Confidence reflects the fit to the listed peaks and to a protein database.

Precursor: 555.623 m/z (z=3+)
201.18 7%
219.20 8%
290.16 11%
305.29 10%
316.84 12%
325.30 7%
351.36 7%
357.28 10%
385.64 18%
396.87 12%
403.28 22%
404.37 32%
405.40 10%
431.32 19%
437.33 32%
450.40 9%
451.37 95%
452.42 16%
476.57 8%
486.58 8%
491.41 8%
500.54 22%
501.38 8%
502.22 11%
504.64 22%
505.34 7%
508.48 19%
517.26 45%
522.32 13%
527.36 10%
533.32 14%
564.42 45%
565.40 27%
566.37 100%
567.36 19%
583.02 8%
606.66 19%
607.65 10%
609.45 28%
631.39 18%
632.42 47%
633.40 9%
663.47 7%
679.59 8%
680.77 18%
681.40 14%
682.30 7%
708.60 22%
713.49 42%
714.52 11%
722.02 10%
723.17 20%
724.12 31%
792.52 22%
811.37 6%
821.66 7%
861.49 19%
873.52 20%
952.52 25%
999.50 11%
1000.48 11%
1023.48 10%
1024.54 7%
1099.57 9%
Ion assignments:
* 357.28 = y3²⁺
* 396.87 = b4²⁺
* 404.37 = b1
* 405.40 = b1 13C
* 437.33 = y4²⁺
* 451.37 = y1
* 452.42 = y1 13C
* 505.34 = a2
* 508.48 = y5-H2O²⁺
* 517.26 = y5²⁺
* 533.32 = b2
* 566.37 = y2
* 567.36 = y2 13C
* 631.39 = y7²⁺
* 632.42 = b3
* 633.40 = b3 13C
* 713.49 = y3
* 714.52 = y3 13C
* 792.52 = b4
* 873.52 = y4
* 952.52 = b5
* 1099.57 = b6
Candidate: (itraq8)-VEVC(cam)C(cam)FDK(itraq8)
Estimated confidence: confident, 99%
Formula: C58[13C]14H117N17[15N]2O21S2
Calculated mass: 1663.8523 Da
Intensity explained: 51%
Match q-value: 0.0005
Residues whose order the peaks leave open: none

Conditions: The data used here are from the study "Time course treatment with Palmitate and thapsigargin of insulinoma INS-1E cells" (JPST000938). The sample material stems from Rattus rattus. Experimental condition: material: INS-1E insulinoma cells; strain: INS-1E. enzyme=trypsin. Tandem mass spectra were obtained on LTQ Orbitrap Velos by means of CID fragmentation. Expect fragment mass errors of up to 0.5 m/z.